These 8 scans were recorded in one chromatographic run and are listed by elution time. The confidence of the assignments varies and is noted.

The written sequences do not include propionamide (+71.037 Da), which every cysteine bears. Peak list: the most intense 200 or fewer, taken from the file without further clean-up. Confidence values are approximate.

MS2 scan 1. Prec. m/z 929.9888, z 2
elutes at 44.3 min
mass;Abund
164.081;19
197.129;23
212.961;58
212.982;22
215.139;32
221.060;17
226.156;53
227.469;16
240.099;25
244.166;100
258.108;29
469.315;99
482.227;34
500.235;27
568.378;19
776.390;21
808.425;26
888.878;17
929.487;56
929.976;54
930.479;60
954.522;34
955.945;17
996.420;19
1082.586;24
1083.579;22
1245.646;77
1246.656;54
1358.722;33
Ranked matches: {"ELEQLYQEQEVPKPK via the M+1 peak": 0.99}
Formula: C83H132N20O28 | Neutral mass: 1857.963 Da (M+1 peak)
Labelled peaks:
m/z 244.166: y(2)
m/z 469.315: y(4)
m/z 1245.646: y(10)
m/z 929.487: precursor++
m/z 1246.656: y(10) 13C
m/z 226.156: y(2)-H2O
m/z 954.522: y(8)
m/z 482.227: b(4)-H2O
m/z 1358.722: y(11)
m/z 215.139: a(2)
m/z 258.108: int EQ
m/z 500.235: b(4)
m/z 808.425: y(13)++
m/z 240.099: int EQ-H2O
m/z 1082.586: y(9)
m/z 197.129: int VP
m/z 776.390: b(6)
m/z 568.378: y(5)

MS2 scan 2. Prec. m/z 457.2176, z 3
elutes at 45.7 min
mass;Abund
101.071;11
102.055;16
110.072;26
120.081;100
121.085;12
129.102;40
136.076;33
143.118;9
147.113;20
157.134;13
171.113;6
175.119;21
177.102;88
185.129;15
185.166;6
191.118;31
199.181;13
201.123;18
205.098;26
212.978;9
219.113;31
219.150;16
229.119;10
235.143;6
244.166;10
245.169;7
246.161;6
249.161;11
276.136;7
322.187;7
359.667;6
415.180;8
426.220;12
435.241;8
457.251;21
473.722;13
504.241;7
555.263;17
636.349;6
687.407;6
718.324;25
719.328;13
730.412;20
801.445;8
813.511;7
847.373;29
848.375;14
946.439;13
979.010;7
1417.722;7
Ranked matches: {"GFAFVEYENHR via the M+1 peak": 0.99}
Formula: C63H85N17O18 | Neutral mass: 1368.631 Da (M+1 peak)
Labelled peaks:
m/z 120.081: imm. F
m/z 177.102: a(2)
m/z 136.076: imm. Y
m/z 191.118: int FA-CO
m/z 219.113: int FA
m/z 847.373: y(6)
m/z 110.072: imm. H
m/z 205.098: b(2)
m/z 718.324: y(5)
m/z 175.119: y(1)
m/z 201.123: int VE-CO
m/z 555.263: y(4)
m/z 102.055: imm. E
m/z 848.375: y(6) 13C
m/z 946.439: y(7)
m/z 719.328: y(5) 13C
m/z 473.722: y(7)++
m/z 121.085: imm. F 13C
m/z 426.220: y(3)
m/z 229.119: int VE
m/z 415.180: y(6)-H2O++
m/z 276.136: b(3)
m/z 359.667: y(5)++

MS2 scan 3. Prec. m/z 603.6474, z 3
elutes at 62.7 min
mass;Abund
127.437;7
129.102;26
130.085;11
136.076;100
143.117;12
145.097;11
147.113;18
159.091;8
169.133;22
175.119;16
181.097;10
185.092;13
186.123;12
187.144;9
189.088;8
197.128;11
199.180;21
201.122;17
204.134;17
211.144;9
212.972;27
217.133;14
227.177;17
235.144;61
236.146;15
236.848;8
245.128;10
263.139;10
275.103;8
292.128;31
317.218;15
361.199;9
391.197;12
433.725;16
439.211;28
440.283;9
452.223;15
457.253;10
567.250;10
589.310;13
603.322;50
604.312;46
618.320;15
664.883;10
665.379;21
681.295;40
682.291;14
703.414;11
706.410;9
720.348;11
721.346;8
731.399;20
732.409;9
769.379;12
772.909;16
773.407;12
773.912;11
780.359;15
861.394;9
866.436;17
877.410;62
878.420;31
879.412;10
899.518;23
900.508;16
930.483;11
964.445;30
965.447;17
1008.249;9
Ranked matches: {"YQVIGGIISPVNDNYR via the M+1 peak": 0.99}
Formula: C81H126N22O25 | Neutral mass: 1807.920 Da (M+1 peak)
Labelled peaks:
m/z 136.076: imm. Y
m/z 877.410: y(7)
m/z 681.295: y(5)
m/z 292.128: b(2)
m/z 878.420: y(7) 13C
m/z 964.445: y(8)
m/z 439.211: y(7)++
m/z 731.399: b(7)
m/z 965.447: y(8) 13C
m/z 175.119: y(1)
m/z 780.359: y(6)
m/z 618.320: b(6)
m/z 452.223: y(3)
m/z 391.197: b(3)
m/z 703.414: a(7)
m/z 567.250: y(4)
m/z 732.409: b(7) 13C
m/z 275.103: b(2)-NH3

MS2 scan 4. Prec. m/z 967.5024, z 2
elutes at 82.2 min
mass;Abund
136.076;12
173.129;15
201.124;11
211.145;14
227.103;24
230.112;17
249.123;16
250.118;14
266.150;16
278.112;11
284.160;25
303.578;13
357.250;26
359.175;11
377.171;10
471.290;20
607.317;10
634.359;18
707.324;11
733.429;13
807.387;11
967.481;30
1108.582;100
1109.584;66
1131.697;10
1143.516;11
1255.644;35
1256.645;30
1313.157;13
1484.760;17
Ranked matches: {"LSTFTQFPFMVYNPLK via the M+1 peak": 0.99}
Formula: C94H137N19O23S | Neutral mass: 1932.990 Da (M+1 peak)
Labelled peaks:
m/z 1108.582: y(9)
m/z 1109.584: y(9) 13C
m/z 1255.644: y(10)
m/z 1256.645: y(10) 13C
m/z 357.250: y(3)
m/z 284.160: b(3)-H2O
m/z 471.290: y(4)
m/z 634.359: y(5)
m/z 1484.760: y(12)
m/z 230.112: int TQ
m/z 249.123: int TF
m/z 173.129: a(2)
m/z 211.145: int PL
m/z 250.118: int YN-CO
m/z 733.429: y(6)
m/z 136.076: imm. Y
m/z 201.124: b(2)
m/z 278.112: int YN

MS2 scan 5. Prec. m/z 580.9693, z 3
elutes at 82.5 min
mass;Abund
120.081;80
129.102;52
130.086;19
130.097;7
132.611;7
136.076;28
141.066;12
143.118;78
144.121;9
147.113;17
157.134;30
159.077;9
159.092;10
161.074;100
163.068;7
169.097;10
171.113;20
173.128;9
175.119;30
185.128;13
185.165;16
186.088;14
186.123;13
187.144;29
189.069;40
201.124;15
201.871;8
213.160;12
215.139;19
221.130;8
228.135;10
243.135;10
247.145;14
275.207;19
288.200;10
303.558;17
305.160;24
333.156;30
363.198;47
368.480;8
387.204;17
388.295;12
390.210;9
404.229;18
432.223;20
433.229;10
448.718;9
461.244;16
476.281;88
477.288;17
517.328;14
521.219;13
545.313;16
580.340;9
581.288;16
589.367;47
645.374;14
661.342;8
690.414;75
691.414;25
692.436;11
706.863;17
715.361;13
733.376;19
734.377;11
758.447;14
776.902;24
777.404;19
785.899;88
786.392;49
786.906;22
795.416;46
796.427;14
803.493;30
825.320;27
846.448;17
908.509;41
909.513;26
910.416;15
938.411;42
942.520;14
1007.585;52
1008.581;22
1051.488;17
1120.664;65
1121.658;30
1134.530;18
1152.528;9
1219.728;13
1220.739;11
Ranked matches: {"GLGTDEETILTLLTSR, carrying a sodium ion in place of a proton (+21.982 Da) at an undetermined site": 0.90}
Neutral mass: 1739.886 Da
Labelled peaks:
m/z 476.281: y(4)
m/z 785.899: y(14)++
m/z 143.118: a(2)
m/z 690.414: y(6)
m/z 589.367: y(5)
m/z 363.198: y(3)
m/z 938.411: b(9)
m/z 175.119: y(1)
m/z 803.493: y(7)
m/z 825.320: b(8)
m/z 691.414: y(6) 13C
m/z 776.902: y(14)-H2O++
m/z 171.113: b(2)
m/z 777.404: y(14)-H2O++ 13C
m/z 1134.530: b(11)-H2O
m/z 477.288: y(4) 13C
m/z 1051.488: b(10)
m/z 706.863: y(12)++
m/z 910.416: a(9)
m/z 228.135: b(3)
m/z 144.121: a(2) 13C
m/z 1152.528: b(11)

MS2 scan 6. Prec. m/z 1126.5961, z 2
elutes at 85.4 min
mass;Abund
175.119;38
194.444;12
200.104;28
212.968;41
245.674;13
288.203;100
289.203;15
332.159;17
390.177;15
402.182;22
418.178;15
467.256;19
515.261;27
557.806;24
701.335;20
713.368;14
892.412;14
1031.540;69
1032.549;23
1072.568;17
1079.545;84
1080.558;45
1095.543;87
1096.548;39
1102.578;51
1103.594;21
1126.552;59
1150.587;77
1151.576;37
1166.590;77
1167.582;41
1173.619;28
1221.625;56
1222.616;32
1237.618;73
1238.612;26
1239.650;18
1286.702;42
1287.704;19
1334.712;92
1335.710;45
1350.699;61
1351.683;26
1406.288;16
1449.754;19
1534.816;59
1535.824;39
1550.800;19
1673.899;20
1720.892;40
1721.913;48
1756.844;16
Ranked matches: {"AQMALWTVLAAPLFM[+15.9949]STDLR via the M+1 peak": 0.85, "anything else": 0.15}
Formula: C102H163N25O28S2 | Neutral mass: 2251.178 Da (M+1 peak)
Labelled peaks:
m/z 288.203: y(2)
m/z 1095.543: y(9)
m/z 1166.590: y(10)
m/z 1237.618: y(11)
m/z 1031.540: y(9)-CH4SO
m/z 1350.699: y(12)
m/z 1102.578: y(10)-CH4SO
m/z 1286.702: y(12)-CH4SO
m/z 1096.548: y(9) 13C
m/z 175.119: y(1)
m/z 1173.619: y(11)-CH4SO
m/z 200.104: b(2)
m/z 515.261: b(5)
m/z 1238.612: y(11) 13C
m/z 1032.549: y(9)-CH4SO 13C
m/z 402.182: b(4)
m/z 701.335: b(6)
m/z 1449.754: y(13)
m/z 1287.704: y(12)-CH4SO 13C
m/z 1550.800: y(14)
m/z 289.203: y(2) 13C

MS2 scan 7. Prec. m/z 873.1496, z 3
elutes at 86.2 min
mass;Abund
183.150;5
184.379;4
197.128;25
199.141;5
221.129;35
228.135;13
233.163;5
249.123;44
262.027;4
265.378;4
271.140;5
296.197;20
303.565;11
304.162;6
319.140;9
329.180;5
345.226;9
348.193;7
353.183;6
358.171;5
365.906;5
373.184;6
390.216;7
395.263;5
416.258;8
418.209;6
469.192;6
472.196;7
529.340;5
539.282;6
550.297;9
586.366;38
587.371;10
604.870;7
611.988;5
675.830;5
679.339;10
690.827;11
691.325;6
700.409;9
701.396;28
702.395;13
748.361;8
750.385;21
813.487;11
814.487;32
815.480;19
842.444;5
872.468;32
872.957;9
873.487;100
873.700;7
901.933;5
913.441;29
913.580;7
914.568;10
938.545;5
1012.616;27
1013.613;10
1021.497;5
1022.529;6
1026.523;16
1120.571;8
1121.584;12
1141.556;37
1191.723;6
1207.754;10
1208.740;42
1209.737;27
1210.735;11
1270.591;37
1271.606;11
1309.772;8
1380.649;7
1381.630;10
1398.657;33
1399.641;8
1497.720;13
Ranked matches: {"FGNVFSLQQVWTPVVVLN[+0.9840]GLAAVR via the M+2 peak": 0.90}
Formula: C123H191N31O32 | Neutral mass: 2616.427 Da (M+2 peak)
Labelled peaks:
m/z 1208.740: y(12)
m/z 586.366: y(6)
m/z 814.487: y(8)
m/z 701.396: y(7)
m/z 1209.737: y(12) 13C
m/z 1012.616: y(10)
m/z 296.197: int PVV
m/z 702.395: y(7) 13C
m/z 1210.735: y(12) 13C2
m/z 1013.613: y(10) 13C
m/z 587.371: y(6) 13C
m/z 345.226: y(3)
m/z 319.140: b(3)
m/z 1120.571: b(10)
m/z 1309.772: y(13)
m/z 416.258: y(4)
m/z 748.361: b(7)-NH3
m/z 348.193: int FSL
m/z 604.870: y(12)++
m/z 418.209: b(4)
m/z 1191.723: y(12)-NH3
m/z 395.263: int PVVV
m/z 529.340: y(5)
m/z 1021.497: b(9)
m/z 329.180: int SLQ
m/z 271.140: int GNV

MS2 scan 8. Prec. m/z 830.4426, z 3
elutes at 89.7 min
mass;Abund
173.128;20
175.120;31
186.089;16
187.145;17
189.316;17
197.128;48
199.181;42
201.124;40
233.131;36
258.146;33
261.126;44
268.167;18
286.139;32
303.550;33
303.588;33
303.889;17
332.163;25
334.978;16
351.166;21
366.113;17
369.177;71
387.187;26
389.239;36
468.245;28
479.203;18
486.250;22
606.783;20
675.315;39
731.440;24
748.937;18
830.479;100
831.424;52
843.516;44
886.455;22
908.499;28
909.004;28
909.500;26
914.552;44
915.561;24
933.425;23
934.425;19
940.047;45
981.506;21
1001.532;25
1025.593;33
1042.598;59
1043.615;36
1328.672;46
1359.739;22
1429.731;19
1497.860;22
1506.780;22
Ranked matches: {"DGLTVTSPVLM[+15.9949]W[+31.9898]VQALDIILEK": 0.35, "anything else": 0.65}
Neutral mass: 2488.306 Da
Labelled peaks:
m/z 369.177: b(4)-H2O
m/z 1042.598: y(9)
m/z 914.552: y(8)
m/z 843.516: y(7)
m/z 675.315: int PVLM[+15.9949]W[+31.9898]
m/z 389.239: y(3)
m/z 1025.593: y(9)-NH3
m/z 258.146: a(3)
m/z 286.139: b(3)
m/z 908.499: y(15)++
m/z 468.245: b(5)-H2O
m/z 909.004: y(15)++ 13C
m/z 909.500: y(15)++ 13C2
m/z 387.187: b(4)
m/z 915.561: y(8) 13C
m/z 486.250: b(5)
m/z 1506.780: y(12)
m/z 1359.739: y(11)

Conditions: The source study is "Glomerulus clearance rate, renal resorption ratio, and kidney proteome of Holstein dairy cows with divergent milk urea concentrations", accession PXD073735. Sample species: Bos taurus. The sample: strain: German Holstein; material: kidney cortex and medulla; medium: total mixed ration, 15% crude protein. The peptides result from digestion with trypsin. Spectra were acquired on Q Exactive HF.